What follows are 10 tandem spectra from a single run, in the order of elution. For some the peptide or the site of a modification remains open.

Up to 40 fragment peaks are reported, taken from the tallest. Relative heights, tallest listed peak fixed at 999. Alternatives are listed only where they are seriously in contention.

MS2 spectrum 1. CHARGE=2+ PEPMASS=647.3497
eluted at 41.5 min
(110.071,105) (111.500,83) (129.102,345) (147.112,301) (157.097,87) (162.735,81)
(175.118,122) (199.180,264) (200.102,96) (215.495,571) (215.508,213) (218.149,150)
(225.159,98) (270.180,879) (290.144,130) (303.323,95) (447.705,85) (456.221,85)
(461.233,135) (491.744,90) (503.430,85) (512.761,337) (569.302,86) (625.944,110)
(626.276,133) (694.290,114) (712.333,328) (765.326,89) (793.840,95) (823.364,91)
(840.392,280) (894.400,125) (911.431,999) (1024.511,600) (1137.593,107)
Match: GVIIAQNHNEAK (confident, 99%)
Labelled peaks:
(110.071,105) [imm H] (111.500,83) [?] (129.102,345) [a2] (147.112,301) [y1] (157.097,87) [b2] (162.735,81) [?]
(175.118,122) [?] (199.180,264) [?] (200.102,96) [int. AQ] (215.495,571) [?] (215.508,213) [?] (218.149,150) [y2]
(225.159,98) [?] (270.180,879) [b3] (290.144,130) [?] (303.323,95) [?] (447.705,85) [y8-NH3++] (456.221,85) [y8++]
(461.233,135) [y4] (491.744,90) [?] (503.430,85) [?] (512.761,337) [y9++] (569.302,86) [y10++] (625.944,110) [?]
(626.276,133) [?] (694.290,114) [?] (712.333,328) [y6] (765.326,89) [?] (793.840,95) [?] (823.364,91) [y7-NH3]
(840.392,280) [y7] (894.400,125) [y8-NH3] (911.431,999) [y8] (1024.511,600) [y9] (1137.593,107) [y10]

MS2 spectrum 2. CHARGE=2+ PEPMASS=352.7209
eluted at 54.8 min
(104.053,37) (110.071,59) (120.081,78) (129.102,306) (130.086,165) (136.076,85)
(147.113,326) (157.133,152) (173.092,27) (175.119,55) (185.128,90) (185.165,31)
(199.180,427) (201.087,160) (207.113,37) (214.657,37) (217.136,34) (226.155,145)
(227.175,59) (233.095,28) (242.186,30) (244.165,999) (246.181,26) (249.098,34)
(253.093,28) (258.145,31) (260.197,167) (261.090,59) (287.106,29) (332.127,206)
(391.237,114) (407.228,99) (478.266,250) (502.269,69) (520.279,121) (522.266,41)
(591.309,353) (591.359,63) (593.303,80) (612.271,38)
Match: unassigned

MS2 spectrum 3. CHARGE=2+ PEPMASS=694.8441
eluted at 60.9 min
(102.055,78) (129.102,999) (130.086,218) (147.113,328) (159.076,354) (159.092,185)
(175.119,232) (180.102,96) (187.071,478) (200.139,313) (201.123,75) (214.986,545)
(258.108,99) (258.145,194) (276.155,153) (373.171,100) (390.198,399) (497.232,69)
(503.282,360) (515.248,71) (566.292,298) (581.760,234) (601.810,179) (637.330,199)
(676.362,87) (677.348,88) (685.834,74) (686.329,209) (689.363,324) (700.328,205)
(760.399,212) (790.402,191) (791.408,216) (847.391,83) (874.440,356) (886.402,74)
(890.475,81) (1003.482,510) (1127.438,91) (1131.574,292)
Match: KEQENQQNKDK (likely, 80%)
Labelled peaks:
(102.055,78) [imm E] (129.102,999) [y1-H2O] (130.086,218) [y1-NH3] (147.113,328) [y1] (159.076,354) [?] (159.092,185) [?]
(175.119,232) [?] (180.102,96) [?] (187.071,478) [?] (200.139,313) [?] (201.123,75) [?] (214.986,545) [?]
(258.108,99) [?] (258.145,194) [b2] (276.155,153) [?] (373.171,100) [?] (390.198,399) [?] (497.232,69) [b4-H2O]
(503.282,360) [?] (515.248,71) [b4] (566.292,298) [?] (581.760,234) [?] (601.810,179) [?] (637.330,199) [?]
(676.362,87) [?] (677.348,88) [?] (685.834,74) [parent-H2O++] (686.329,209) [parent-NH3++] (689.363,324) [?] (700.328,205) [?]
(760.399,212) [y6] (790.402,191) [?] (791.408,216) [?] (847.391,83) [?] (874.440,356) [y7] (886.402,74) [?]
(890.475,81) [?] (1003.482,510) [y8] (1127.438,91) [?] (1131.574,292) [?]

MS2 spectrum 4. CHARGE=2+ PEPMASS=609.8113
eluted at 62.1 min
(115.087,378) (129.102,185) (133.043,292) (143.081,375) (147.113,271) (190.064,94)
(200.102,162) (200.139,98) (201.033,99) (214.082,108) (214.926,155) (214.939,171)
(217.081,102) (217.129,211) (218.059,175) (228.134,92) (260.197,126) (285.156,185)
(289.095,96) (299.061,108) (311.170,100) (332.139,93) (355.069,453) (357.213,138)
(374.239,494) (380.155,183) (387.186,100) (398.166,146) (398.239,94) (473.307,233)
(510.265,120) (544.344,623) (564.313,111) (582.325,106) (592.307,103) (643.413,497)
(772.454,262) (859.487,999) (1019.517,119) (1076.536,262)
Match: unknown

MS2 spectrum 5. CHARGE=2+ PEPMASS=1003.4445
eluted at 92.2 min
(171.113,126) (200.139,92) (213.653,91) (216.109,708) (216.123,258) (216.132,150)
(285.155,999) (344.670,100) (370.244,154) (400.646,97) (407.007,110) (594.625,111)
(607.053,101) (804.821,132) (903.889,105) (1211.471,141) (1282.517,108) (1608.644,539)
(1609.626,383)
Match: none found

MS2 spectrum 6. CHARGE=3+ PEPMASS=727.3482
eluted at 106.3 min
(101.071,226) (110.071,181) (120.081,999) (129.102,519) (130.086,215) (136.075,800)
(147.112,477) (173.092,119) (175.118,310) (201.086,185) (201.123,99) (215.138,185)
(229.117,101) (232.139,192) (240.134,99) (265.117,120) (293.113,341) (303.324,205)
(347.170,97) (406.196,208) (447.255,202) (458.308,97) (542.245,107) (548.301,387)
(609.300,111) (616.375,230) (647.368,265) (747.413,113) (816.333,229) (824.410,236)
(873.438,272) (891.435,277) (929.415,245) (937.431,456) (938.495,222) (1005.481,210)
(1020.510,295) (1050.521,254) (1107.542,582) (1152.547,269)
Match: unknown

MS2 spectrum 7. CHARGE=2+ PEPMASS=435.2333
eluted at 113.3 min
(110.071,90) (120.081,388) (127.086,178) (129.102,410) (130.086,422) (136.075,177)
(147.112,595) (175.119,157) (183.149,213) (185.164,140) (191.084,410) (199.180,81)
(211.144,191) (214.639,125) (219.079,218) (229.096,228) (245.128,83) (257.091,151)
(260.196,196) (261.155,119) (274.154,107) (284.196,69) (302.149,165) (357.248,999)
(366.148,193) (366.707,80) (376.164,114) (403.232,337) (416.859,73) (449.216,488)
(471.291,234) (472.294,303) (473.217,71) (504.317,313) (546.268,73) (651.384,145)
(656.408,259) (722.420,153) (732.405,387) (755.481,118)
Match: unknown

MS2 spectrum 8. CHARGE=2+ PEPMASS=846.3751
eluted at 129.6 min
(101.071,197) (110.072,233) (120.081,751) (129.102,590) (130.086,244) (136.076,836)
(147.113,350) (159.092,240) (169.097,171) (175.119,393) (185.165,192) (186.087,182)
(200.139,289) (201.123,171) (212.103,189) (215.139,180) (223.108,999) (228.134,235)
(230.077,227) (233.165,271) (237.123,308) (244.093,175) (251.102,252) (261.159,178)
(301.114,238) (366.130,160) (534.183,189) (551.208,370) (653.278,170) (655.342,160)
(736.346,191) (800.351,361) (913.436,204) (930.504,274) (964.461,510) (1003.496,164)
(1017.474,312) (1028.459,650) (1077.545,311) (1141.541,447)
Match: SYDNAIDIFM[+15.9949]ETEK (possible, 50%); else SYDNAIDLFM[+15.9949]ETEK (possible, 50%)
Leucine and isoleucine cannot be told apart here.
Labelled peaks (first sequence):
(101.071,197) [?] (110.072,233) [?] (120.081,751) [imm F] (129.102,590) [y1-H2O] (130.086,244) [y1-NH3] (136.076,836) [imm Y]
(147.113,350) [y1] (159.092,240) [?] (169.097,171) [?] (175.119,393) [?] (185.165,192) [?] (186.087,182) [int. NA]
(200.139,289) [?] (201.123,171) [?] (212.103,189) [?] (215.139,180) [?] (223.108,999) [a2] (228.134,235) [?]
(230.077,227) [int. DN] (233.165,271) [int. IF-CO] (237.123,308) [?] (244.093,175) [?] (251.102,252) [b2] (261.159,178) [int. IF]
(301.114,238) [int. DNA] (366.130,160) [b3] (534.183,189) [b5-NH3] (551.208,370) [b5] (653.278,170) [y5] (655.342,160) [?]
(736.346,191) [y6-CH4SO] (800.351,361) [y6] (913.436,204) [y7] (930.504,274) [?] (964.461,510) [y8-CH4SO] (1003.496,164) [?]
(1017.474,312) [?] (1028.459,650) [y8] (1077.545,311) [y9-CH4SO] (1141.541,447) [y9]

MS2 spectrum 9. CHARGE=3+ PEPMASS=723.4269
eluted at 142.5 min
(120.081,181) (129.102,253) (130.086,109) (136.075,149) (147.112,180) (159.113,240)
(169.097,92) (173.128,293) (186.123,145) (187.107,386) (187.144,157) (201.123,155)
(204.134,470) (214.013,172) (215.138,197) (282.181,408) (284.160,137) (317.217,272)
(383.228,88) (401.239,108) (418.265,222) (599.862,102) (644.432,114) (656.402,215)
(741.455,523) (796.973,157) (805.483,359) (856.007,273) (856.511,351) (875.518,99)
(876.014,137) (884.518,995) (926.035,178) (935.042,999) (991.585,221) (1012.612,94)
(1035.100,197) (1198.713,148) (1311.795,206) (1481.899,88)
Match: unassigned

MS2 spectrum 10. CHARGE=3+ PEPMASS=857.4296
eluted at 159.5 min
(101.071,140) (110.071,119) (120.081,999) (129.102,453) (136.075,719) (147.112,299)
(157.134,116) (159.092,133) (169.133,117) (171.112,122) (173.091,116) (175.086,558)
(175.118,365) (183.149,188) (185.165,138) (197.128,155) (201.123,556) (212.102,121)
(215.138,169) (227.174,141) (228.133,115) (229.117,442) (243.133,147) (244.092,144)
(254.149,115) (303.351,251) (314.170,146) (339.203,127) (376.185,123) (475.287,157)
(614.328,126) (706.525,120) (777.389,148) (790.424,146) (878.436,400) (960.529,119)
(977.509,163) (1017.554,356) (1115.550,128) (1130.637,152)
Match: no reliable match

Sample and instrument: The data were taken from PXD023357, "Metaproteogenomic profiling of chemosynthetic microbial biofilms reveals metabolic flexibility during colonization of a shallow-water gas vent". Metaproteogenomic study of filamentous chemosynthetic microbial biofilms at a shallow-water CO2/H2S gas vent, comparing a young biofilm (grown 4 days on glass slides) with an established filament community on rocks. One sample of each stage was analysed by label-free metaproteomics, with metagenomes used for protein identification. Conditions of this sample: organism: microbial mat metagenome (Epsilon- and Gammaproteobacteria); material: filamentous microbial biofilm; setting: shallow-water marine gas vent, about 3 m depth; extract: total protein, Laemmli buffer and urea, in-gel trypsin digest; method: label-free nanoLC-MS/MS, C18, Q Exactive HF, data-dependent acquisition. The peptides result from digestion with trypsin.